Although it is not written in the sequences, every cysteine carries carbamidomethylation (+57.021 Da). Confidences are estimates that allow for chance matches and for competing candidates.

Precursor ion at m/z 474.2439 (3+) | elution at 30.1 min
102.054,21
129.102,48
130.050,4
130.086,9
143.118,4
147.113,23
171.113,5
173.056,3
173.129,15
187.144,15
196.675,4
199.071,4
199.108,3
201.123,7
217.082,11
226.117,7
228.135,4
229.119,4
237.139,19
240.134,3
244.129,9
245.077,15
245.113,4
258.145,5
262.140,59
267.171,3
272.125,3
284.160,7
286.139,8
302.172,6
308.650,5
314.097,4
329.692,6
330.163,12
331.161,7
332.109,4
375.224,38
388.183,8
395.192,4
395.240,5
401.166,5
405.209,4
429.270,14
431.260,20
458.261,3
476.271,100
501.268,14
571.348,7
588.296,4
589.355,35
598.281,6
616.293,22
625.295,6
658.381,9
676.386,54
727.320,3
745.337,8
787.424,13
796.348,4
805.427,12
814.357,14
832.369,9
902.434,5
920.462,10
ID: SKDGIDESLTLDK [confident]
Modifications: none; Molecular formula: C59H101N15O25; Precursor error: +0.4 ppm; Backbone bonds with an ion: 10 of 12; Protein match: Aminopeptidase (SMACR_00380, A0A8S8ZP02); Protein positions: 607-619; Taxon: Sordaria macrospora
Ion assignments:
102.054,21 E immonium
129.102,48 y1-H2O+
130.050,4 n/a
130.086,9 y1-NH3+
143.118,4 int(GI-CO)
147.113,23 y1+
171.113,5 int(GI)
173.056,3 int(DG)
173.129,15 int(SL-CO)
187.144,15 n/a
196.675,4 n/a
199.071,4 int(ES-H2O)
199.108,3 b2-NH3+
201.123,7 int(SL)
217.082,11 int(ES)
226.117,7 n/a
228.135,4 n/a
229.119,4 int(ID)
237.139,19 n/a
240.134,3 n/a
244.129,9 y2-H2O+
245.077,15 int(DE)
245.113,4 y2-NH3+
258.145,5 n/a
262.140,59 y2+
267.171,3 n/a
272.125,3 n/a
284.160,7 int(SLT-H2O)
286.139,8 int(DGI)
302.172,6 int(SLT)
308.650,5 b6++
314.097,4 int(DES-H2O)
329.692,6 y6-H2O++
330.163,12 int(ESL)
331.161,7 b3+
332.109,4 int(DES)
375.224,38 y3+
388.183,8 b4+
395.192,4 n/a
395.240,5 n/a
401.166,5 int(DGID)
405.209,4 n/a
429.270,14 n/a
431.260,20 n/a
458.261,3 y4-H2O+
476.271,100 y4+
501.268,14 b5+
571.348,7 y5-H2O+
588.296,4 a6+
589.355,35 y5+
598.281,6 b6-H2O+
616.293,22 b6+
625.295,6 n/a
658.381,9 y6-H2O+
676.386,54 y6+
727.320,3 b7-H2O+
745.337,8 b7+
787.424,13 y7-H2O+
796.348,4 n/a
805.427,12 y7+
814.357,14 b8-H2O+
832.369,9 b8+
902.434,5 n/a
920.462,10 y8+

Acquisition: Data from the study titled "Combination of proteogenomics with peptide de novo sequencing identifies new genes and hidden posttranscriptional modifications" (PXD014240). Source organism: Sordaria macrospora. The sample: strain: R19027 (wild type); genotype: wild type; genome: PRJNA391581; material: mycelium; time: 7 days; medium: BMM liquid medium; method: trypsin digestion, pH 8. The peptides come from proteins digested with trypsin.